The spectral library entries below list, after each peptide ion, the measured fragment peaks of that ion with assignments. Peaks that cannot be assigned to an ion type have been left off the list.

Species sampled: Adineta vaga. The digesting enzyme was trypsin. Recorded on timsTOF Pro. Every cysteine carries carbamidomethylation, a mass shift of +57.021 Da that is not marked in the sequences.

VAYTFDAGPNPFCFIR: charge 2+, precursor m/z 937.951
1. 265.121; 46 = int YT
2. 318.146; 64 = int AYT-H2O
3. 334.176; 197 = b3
4. 336.156; 71 = int AYT
5. 364.152; 103 = int TFD
6. 417.216; 164 = b4-H2O
7. 435.190; 53 = int TFDA
8. 435.224; 257 = b4
9. 435.273; 212 = y3
10. 483.225; 73 = int AYTF
11. 525.763; 87 = y8 2+
12. 527.216; 188 = int YTFD
13. 554.275; 63 = y9 2+
14. 554.299; 128 = a5
15. 564.283; 156 = b5-H2O
16. 582.293; 177 = b5
17. 589.793; 36 = y10 2+
18. 595.303; 380 = y4
19. 647.306; 35 = y11 2+
20. 669.321; 41 = a6
21. 679.306; 144 = b6-H2O
22. 697.320; 471 = b6
23. 720.841; 109 = y12 2+
24. 740.362; 130 = a7
25. 742.368; 92 = y5
26. 750.349; 231 = b7-H2O
27. 768.356; 401 = b7
28. 771.366; 154 = y13 2+
29. 797.384; 91 = a8
30. 807.370; 203 = b8-H2O
31. 825.380; 324 = b8
32. 839.425; 681 = y6
33. 843.890; 57 = y14-H2O 2+
34. 844.390; 84 = y14-NH3 2+
35. 852.898; 147 = y14 2+
36. 853.398; 289 = y14 2+ isotope
37. 928.944; 140 = precursor-H2O 2+
38. 929.447; 192 = precursor-H2O 2+ isotope
39. 953.465; 82 = y7
40. 1033.489; 46 = y8-NH3
41. 1036.476; 118 = b10
42. 1050.521; 912 = y8
43. 1107.541; 1000 = y9
44. 1178.577; 382 = y10
45. 1293.602; 298 = y11
46. 1440.676; 164 = y12
47. 1541.728; 59 = y13
Estimated confidence: 0.99

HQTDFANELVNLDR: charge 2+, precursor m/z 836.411
1. 248.114; 31 = b2-H2O
2. 249.098; 97 = b2-NH3
3. 266.125; 586 = b2
4. 290.145; 46 = y2
5. 357.178; 40 = int NEL
6. 364.150; 35 = int TDF
7. 367.172; 83 = b3
8. 386.207; 31 = y3-NH3
9. 482.200; 323 = b4
10. 500.252; 47 = y4-NH3
11. 517.274; 313 = y4
12. 599.317; 30 = y5-NH3
13. 601.275; 62 = a5
14. 611.265; 32 = b5-H2O
15. 616.343; 247 = y5
16. 629.267; 217 = b5
17. 700.307; 231 = b6
18. 729.424; 322 = y6
19. 758.874; 203 = y13-H2O 2+
20. 759.374; 264 = y13-NH3 2+
21. 767.880; 291 = y13 2+
22. 814.347; 94 = b7
23. 827.403; 804 = precursor-H2O 2+
24. 827.902; 1000 = precursor-NH3 2+
25. 858.466; 203 = y7
26. 915.391; 30 = a8
27. 943.396; 147 = b8
28. 955.471; 51 = y8-NH3
29. 972.508; 318 = y8
30. 1026.528; 54 = y9-NH3
31. 1043.547; 296 = y9
32. 1056.478; 88 = b9
33. 1137.526; 28 = b10-H2O
34. 1155.539; 108 = b10
35. 1190.612; 214 = y10
36. 1305.639; 182 = y11
37. 1406.691; 361 = y12
38. 1497.695; 42 = b13
39. 1498.696; 43 = b13 isotope
40. 1534.756; 37 = y13
Estimated confidence: 0.99

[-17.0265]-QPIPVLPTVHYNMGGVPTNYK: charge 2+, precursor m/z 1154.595
1. 294.184; 42 = a3
2. 423.294; 43 = int IPVL
3. 424.218; 93 = y3
4. 490.301; 433 = a5
5. 518.295; 963 = b5
6. 605.291; 49 = y5-NH3
7. 622.321; 1000 = y5
8. 631.380; 378 = b6
9. 835.430; 168 = y8
10. 839.411; 213 = y15 2+
11. 895.944; 144 = y16 2+
12. 966.474; 40 = y9
13. 994.005; 342 = y18 2+
14. 1081.537; 51 = b20 2+
15. 1145.591; 83 = precursor-H2O 2+
16. 1228.678; 38 = b11
17. 1229.674; 52 = b11 isotope
18. 1243.571; 63 = y11
19. 1363.595; 46 = y12-NH3
20. 1380.635; 64 = y12
21. 1677.816; 93 = y15
Estimated confidence: 0.99

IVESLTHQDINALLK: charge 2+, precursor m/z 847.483
1. 260.197; 245 = y2
2. 373.280; 386 = y3
3. 411.231; 309 = b4-H2O
4. 414.198; 100 = int DINA
5. 429.235; 167 = b4
6. 526.301; 376 = y9 2+
7. 558.360; 285 = y5
8. 617.319; 152 = b11-NH3 2+
9. 625.363; 165 = b6-H2O
10. 625.824; 649 = b11 2+
11. 633.362; 183 = y11 2+
12. 652.823; 188 = b12-NH3 2+
13. 661.342; 1000 = b12 2+
14. 667.885; 162 = y12-H2O 2+
15. 671.444; 262 = y6
16. 676.876; 275 = y12 2+
17. 677.384; 380 = y12 2+ isotope
18. 717.881; 244 = b13 2+
19. 732.403; 124 = y13-H2O 2+
20. 741.406; 976 = y13 2+
21. 786.474; 327 = y7
22. 790.945; 233 = y14 2+
23. 838.476; 208 = precursor-H2O 2+
24. 838.978; 396 = precursor-NH3 2+
25. 897.508; 125 = y8-NH3
26. 908.489; 227 = b8
27. 914.531; 773 = y8
28. 1023.512; 437 = b9
29. 1051.586; 597 = y9
30. 1136.584; 166 = b10
31. 1152.642; 599 = y10
32. 1265.716; 199 = y11
33. 1321.693; 185 = b12
34. 1352.756; 136 = y12
35. 1434.762; 119 = b13
36. 1481.792; 121 = y13
Estimated confidence: 0.99